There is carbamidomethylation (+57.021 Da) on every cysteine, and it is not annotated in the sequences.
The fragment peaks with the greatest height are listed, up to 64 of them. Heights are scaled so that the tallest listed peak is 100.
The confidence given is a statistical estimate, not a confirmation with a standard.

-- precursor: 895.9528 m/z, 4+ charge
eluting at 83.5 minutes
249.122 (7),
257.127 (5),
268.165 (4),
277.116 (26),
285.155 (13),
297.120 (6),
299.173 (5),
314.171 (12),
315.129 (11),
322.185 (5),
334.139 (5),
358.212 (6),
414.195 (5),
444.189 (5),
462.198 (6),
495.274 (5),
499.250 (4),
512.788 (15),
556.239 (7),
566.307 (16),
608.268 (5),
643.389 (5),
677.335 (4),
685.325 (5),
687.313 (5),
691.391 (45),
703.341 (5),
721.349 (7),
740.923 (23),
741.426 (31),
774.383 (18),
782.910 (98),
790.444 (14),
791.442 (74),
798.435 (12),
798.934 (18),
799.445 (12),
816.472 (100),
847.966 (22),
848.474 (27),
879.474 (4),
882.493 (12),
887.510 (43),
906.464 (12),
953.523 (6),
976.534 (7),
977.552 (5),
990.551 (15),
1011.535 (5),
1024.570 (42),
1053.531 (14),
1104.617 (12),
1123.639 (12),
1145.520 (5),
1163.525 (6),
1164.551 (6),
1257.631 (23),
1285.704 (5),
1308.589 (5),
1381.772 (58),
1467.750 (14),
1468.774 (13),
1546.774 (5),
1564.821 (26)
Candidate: STGSFQINDGVGYFEGQVVDVPFLHAPGFIQVR (0.90)
Modified residues: none | Elemental formula: C165H242N42O48 | Precursor mass error: +1.0 ppm | Intensity explained: 54% | Cleavages seen: 10 of 32 | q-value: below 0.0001 | Precursor neutral mass: 3579.782 Da
Marked peaks:
249.122 (7) ?,
257.127 (5) ?,
268.165 (4) ?,
277.116 (26) ?,
285.155 (13) int(GQV),
297.120 (6) ?,
299.173 (5) ?,
314.171 (12) int(VVD),
315.129 (11) b4-H2O,
322.185 (5) int(LHA),
334.139 (5) int(FEG),
358.212 (6) int(PFL),
414.195 (5) int(EGQV),
444.189 (5) ?,
462.198 (6) b5-H2O,
495.274 (5) int(PFLH),
499.250 (4) ?,
512.788 (15) y9 2+,
556.239 (7) ?,
566.307 (16) int(PFLHA),
608.268 (5) b6,
643.389 (5) ?,
677.335 (4) ?,
685.325 (5) ?,
687.313 (5) ?,
691.391 (45) y12 2+,
703.341 (5) b7-H2O,
721.349 (7) b7,
740.923 (23) y13 2+,
741.426 (31) y13 2+ isotope,
774.383 (18) ?,
782.910 (98) ?,
790.444 (14) ?,
791.442 (74) ?,
798.435 (12) y14 2+,
798.934 (18) y14 2+ isotope,
799.445 (12) y7-NH3,
816.472 (100) y7,
847.966 (22) y15 2+,
848.474 (27) y15 2+ isotope,
879.474 (4) ?,
882.493 (12) ?,
887.510 (43) y8,
906.464 (12) ?,
953.523 (6) ?,
976.534 (7) ?,
977.552 (5) ?,
990.551 (15) ?,
1011.535 (5) ?,
1024.570 (42) y9,
1053.531 (14) ?,
1104.617 (12) ?,
1123.639 (12) ?,
1145.520 (5) b12-H2O,
1163.525 (6) b12,
1164.551 (6) ?,
1257.631 (23) ?,
1285.704 (5) ?,
1308.589 (5) b13-H2O,
1381.772 (58) y12,
1467.750 (14) ?,
1468.774 (13) ?,
1546.774 (5) ?,
1564.821 (26) ?

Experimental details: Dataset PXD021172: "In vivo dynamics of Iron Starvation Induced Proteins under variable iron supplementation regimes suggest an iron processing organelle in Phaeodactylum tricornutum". The sample was sourced from Phaeodactylum tricornutum. Experimental condition: material: cells. Digestion protease: trypsin. The measurements were made on Q Exactive Plus.